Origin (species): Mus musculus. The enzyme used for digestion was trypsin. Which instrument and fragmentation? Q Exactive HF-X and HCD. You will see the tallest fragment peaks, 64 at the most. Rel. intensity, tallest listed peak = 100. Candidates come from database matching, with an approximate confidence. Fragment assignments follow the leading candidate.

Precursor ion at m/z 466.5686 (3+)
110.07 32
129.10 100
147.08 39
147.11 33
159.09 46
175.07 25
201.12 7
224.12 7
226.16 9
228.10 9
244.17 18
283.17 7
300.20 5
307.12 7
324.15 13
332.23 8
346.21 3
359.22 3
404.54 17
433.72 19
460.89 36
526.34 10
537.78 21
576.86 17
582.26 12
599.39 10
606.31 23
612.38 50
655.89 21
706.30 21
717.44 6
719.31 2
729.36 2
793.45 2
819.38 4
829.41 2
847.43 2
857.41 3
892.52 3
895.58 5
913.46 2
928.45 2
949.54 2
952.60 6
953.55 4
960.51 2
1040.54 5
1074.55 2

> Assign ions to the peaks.
147.11 y1 +K, 346.21 y3 +QA, 847.43 y7, 960.51 y8 +L, 1074.55 y9 +N, 537.78 y9²⁺, 606.31 y10²⁺ +H, 404.54 y10³⁺, 324.15 b2 +WH, 129.10 y1-H2O, 201.12 y2-NH3, 829.41 y7-H2O, 582.26 b9-NH3²⁺, 460.89 precursor-NH3³⁺, 110.07 H immonium, 159.09 W immonium

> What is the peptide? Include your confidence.
WHNLSREEQAK
Reliability: very high
Other candidates: none close